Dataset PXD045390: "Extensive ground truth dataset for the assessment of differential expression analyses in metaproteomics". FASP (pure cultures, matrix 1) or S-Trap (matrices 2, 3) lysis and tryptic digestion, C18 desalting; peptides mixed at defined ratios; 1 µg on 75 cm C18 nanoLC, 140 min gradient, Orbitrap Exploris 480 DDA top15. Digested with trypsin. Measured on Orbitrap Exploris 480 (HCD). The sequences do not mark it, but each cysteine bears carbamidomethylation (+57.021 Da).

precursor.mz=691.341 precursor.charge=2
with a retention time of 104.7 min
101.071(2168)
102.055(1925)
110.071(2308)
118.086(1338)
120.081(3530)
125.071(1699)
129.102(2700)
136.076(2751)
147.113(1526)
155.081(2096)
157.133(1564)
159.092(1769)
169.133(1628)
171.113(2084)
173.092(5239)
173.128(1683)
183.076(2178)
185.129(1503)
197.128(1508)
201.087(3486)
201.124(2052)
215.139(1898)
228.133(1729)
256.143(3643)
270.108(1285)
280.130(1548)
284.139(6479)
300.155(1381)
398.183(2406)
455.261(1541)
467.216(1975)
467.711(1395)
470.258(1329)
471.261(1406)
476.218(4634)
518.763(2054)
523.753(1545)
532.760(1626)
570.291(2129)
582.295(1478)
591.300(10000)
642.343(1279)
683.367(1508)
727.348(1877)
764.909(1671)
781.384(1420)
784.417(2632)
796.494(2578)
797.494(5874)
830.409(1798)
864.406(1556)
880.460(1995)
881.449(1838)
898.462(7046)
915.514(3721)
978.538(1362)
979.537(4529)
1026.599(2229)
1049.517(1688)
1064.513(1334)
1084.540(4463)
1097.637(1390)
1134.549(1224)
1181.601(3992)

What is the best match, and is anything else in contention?
#1 EAPWNTLDHSLV: 99%

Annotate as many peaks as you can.
102.055 is a1, 110.071 is immonium H, 118.086 is y1, 159.092 is immonium W, 173.092 is a2, 183.076 is b2-H2O, 201.087 is b2, 280.130 is b3-H2O, 398.183 is PWN internal, 455.261 is y4, 570.291 is y5, 582.295 is y10-H2O^2+, 591.300 is y10^2+, 683.367 is y6, 784.417 is y7, 898.462 is y8, 1084.540 is y9, 1181.601 is y10

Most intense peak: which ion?
Peak m/z 591.300 -> y10^2+: the last 10 residues (PWNTLDHSLV), charge 2+.

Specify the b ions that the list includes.
b2.